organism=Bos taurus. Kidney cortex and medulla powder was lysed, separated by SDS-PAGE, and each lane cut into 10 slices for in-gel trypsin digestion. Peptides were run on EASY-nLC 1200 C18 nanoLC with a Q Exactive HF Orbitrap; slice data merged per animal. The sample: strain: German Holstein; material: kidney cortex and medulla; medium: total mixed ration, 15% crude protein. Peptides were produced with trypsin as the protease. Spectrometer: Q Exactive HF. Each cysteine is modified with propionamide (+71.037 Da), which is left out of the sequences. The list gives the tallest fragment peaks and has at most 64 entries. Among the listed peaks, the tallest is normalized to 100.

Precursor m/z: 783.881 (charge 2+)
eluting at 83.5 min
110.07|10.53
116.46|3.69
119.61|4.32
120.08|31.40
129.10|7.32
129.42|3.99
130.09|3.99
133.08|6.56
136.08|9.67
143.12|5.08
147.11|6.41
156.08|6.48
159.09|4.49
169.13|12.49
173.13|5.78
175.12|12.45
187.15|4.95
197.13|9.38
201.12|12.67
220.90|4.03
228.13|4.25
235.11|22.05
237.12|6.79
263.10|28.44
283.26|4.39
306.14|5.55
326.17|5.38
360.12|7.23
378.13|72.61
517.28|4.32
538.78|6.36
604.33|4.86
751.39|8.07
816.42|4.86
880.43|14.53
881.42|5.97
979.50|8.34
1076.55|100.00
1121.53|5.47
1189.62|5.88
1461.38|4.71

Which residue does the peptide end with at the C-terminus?
Arginine (R)

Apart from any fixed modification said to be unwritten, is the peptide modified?
None to report.

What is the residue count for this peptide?
13 residues in total.

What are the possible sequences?
1) DFDIPVEFSGVWR (prob. 99%)

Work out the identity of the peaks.
Imm-F (120.08) | Imm-W (159.09) | int. PV-CO (169.13) | y1+ (175.12) | int. PV (197.13) | a2+ (235.11) | b2+ (263.10) | int. DIP (326.17) | b3-H2O+ (360.12) | b3+ (378.13) | y4+ (517.28) | y9++ (538.78) | y5+ (604.33) | y6+ (751.39) | y7+ (880.43) | y8+ (979.50) | y9+ (1076.55) | y10+ (1189.62)

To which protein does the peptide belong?
Chloride intracellular channel protein 2 (CLIC2, A2VE46), residues 202 to 214.